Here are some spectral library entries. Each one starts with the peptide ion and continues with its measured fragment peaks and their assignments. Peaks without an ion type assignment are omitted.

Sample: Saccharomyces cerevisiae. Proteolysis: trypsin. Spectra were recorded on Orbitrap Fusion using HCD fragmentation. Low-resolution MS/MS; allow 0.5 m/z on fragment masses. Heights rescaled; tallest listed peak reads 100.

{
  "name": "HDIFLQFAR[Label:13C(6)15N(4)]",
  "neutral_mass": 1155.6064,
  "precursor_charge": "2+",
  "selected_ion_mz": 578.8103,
  "msms": [[120.09,100,"imm F"],[185.09,41,"y_1"],[253.04,56,"b_2"],[348.14,15,"b_3-H2O"],[366.10,17,"b_3"],[531.24,35,"y_4"],[532.24,12,"y_4+i"],[644.31,10,"y_5"],[791.44,19,"y_6"],[904.49,29,"y_7"],[972.52,14,"b_8"],[1019.55,29,"y_8"]]
}
Confidence in the match: high